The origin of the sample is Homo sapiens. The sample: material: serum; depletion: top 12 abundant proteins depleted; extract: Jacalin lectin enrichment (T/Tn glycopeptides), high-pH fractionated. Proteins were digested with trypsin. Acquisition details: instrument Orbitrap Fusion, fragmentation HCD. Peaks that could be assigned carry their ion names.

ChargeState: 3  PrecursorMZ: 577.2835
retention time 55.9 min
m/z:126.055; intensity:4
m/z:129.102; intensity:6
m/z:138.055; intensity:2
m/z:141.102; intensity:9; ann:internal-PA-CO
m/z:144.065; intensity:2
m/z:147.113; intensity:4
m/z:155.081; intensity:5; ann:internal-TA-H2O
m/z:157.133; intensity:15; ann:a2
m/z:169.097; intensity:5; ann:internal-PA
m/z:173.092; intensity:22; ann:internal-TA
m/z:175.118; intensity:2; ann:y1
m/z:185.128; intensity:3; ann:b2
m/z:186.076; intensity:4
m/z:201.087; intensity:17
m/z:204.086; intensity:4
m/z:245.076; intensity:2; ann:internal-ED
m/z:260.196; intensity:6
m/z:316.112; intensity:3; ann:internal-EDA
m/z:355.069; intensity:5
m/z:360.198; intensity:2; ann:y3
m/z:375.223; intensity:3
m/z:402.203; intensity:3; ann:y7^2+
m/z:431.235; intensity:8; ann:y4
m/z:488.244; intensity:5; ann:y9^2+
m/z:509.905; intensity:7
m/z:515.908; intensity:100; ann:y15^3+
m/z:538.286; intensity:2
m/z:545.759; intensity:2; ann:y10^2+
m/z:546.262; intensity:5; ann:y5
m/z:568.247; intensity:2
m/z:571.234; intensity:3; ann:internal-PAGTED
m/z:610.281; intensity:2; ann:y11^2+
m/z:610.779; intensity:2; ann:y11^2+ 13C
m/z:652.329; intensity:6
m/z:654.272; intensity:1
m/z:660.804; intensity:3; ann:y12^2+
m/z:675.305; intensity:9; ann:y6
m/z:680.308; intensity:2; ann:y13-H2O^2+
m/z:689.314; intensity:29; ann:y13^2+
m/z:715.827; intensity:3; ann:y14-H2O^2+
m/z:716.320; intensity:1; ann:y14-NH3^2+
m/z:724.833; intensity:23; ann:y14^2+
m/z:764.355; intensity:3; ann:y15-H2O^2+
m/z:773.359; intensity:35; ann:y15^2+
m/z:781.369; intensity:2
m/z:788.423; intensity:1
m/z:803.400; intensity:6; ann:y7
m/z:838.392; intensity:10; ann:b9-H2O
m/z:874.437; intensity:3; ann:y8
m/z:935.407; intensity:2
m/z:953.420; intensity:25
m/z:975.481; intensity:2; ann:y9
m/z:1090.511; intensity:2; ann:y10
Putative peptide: ALPAGTEDTAKEDAANR
Conf.: near certain, 99%
Formula: C70H116N22O29
Mass error: +0.5 ppm
Share of listed intensity explained: 76%
Backbone bonds with an ion: 14 of 16
Cleavage: one end was not made by the enzyme